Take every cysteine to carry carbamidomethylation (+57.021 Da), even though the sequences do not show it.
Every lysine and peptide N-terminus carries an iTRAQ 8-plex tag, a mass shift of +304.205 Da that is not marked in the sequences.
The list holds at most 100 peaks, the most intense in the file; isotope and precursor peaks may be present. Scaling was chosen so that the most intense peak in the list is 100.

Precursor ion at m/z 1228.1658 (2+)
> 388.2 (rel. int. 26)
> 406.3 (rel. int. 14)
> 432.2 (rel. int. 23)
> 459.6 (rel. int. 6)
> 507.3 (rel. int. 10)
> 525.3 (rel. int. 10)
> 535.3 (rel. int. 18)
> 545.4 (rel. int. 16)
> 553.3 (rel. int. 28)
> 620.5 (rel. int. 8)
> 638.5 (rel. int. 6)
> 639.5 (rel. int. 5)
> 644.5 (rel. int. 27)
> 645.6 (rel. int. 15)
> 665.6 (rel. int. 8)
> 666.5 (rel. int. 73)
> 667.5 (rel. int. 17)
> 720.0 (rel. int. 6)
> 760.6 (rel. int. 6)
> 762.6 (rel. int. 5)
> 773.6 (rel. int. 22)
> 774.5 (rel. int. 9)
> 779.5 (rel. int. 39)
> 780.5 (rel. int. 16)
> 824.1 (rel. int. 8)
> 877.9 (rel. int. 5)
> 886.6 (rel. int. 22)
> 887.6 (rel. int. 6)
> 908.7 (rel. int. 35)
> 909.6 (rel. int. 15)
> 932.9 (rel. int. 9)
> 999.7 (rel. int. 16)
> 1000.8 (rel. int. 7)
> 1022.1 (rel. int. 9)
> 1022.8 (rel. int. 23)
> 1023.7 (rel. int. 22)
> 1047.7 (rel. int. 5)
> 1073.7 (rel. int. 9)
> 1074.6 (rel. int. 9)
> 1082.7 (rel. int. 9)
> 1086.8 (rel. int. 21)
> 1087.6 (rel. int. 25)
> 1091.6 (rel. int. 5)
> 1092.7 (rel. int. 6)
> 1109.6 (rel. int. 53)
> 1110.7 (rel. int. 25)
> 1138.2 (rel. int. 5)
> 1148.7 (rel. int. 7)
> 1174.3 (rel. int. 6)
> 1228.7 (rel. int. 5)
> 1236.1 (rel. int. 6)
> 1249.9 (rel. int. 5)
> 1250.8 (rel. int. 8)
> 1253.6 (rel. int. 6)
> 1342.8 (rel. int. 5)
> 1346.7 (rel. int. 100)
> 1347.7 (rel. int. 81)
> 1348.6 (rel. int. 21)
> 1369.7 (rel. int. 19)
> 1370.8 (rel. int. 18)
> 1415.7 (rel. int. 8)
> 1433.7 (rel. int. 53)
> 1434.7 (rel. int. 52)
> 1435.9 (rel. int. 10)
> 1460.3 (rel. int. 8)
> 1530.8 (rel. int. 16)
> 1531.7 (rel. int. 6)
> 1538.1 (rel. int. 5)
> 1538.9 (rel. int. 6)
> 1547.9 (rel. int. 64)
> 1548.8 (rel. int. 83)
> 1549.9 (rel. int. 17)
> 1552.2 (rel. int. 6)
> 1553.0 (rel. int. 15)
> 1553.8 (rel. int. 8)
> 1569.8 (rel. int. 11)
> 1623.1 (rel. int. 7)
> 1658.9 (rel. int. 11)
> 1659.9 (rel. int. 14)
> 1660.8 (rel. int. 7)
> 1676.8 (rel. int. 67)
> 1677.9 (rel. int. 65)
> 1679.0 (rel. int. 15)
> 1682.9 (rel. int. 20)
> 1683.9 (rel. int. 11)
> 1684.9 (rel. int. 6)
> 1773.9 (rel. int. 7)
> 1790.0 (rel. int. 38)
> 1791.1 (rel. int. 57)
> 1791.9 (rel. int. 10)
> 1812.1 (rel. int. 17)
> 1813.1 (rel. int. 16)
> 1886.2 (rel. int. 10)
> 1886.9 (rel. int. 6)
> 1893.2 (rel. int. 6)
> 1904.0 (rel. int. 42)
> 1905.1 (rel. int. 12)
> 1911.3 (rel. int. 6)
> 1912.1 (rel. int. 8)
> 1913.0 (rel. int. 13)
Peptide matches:
1. TFLLENSPYSLLEVLCPR, probability 99%
Chemical formula: C105[13C]7H179N26[15N]O32S
Calculated mass: 2454.3135 Da
Bond coverage: 15 of 17
From protein: Lysine-specific demethylase 5B (Kdm5b, A0A0G2K3N6)
Neutral mass: 2454.317 Da
Fragment annotation: 432.2 y3+, 545.4 y4+, 644.5 y5+, 773.6 y6+, 886.6 y7+, 999.7 y8+, 1086.8 y9+, 1249.9 y10+, 1346.7 y11+, 1433.7 y12+, 1547.9 y13+, 1676.8 y14+, 1790.0 y15+, 406.3 b1+, 553.3 b2+, 666.5 b3+, 779.5 b4+, 908.7 b5+, 1022.8 b6+, 1109.6 b7+, 1369.7 b9+, 1569.8 b11+, 1682.9 b12+, 1812.1 b13+, 1911.3 b14+, 1415.7 y12-H2O+, 1530.8 y13-NH3+, 1658.9 y14-H2O+, 1659.9 y14-NH3+, 762.6 b4-NH3+, 1091.6 b7-H2O+, 1092.7 b7-NH3+, 1553.0 b11-NH3+, 1893.2 b14-H2O+, 525.3 a2+, 638.5 a3+, 667.5 b3+ 13C, 774.5 y6+ 13C, 780.5 b4+ 13C, 887.6 y7+ 13C, 909.6 b5+ 13C, 1000.8 y8+ 13C, 1110.7 b7+ 13C, 1347.7 y11+ 13C, 1370.8 b9+ 13C, 1434.7 y12+ 13C, 1531.7 y13-NH3+ 13C, 1553.8 b11-NH3+ 13C, 1660.8 y14-NH3+ 13C, 1677.9 y14+ 13C, 1683.9 b12+ 13C, 1813.1 b13+ 13C, 1912.1 b14+ 13C

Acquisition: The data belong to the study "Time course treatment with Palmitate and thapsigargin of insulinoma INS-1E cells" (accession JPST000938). The specimen is from Rattus rattus. Experimental condition: material: INS-1E insulinoma cells; strain: INS-1E. Proteins were subjected to digestion with trypsin. Fragment spectra were generated by CID and measured on LTQ Orbitrap Velos. Fragment tolerance: 0.5 m/z.